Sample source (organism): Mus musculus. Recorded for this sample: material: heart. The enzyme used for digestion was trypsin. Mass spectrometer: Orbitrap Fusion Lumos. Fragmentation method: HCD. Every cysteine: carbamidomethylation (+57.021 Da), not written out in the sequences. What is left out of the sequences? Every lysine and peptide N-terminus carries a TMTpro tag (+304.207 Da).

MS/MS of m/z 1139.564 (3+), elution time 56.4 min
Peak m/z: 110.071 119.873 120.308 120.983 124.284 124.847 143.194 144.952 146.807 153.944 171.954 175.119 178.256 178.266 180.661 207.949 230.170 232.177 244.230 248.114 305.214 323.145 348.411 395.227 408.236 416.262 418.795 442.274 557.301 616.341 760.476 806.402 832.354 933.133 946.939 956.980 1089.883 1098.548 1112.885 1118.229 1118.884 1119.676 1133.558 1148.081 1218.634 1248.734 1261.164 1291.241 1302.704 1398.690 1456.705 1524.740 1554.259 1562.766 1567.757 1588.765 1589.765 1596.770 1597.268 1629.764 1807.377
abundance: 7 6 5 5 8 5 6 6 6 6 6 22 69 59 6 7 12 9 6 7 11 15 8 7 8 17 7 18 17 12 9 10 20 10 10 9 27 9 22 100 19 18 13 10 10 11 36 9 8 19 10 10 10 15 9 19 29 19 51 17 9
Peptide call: HDCDLLREQYEEEM[+15.9949]EAKAELQR (prob. 90%)
PTMs: oxidation on M14
Formula: C131[13C]14H232N36[15N]4O50S2
Explained intensity: 29%
Bonds covered: 9 of 21
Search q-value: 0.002
Protein: Myosin-6 (Myh6, Q02566)
Protein positions: 1340-1361
Precursor neutral mass: 3415.670 Da
Residues whose order the peaks leave open: C3-D4, L5-E12, E13-M14, A16-K17, A18-E19, L20-Q21
Annotation:
175.119  y1
416.262  y3
616.341  y5
1119.676  y7
1248.734  y8
442.274  b1
557.301  b2
832.354  b4
946.939  b12++
1118.229  parent-CH4SO+++
1133.558  parent-H2O+++
110.071  imm(H)
305.214  cleaved tag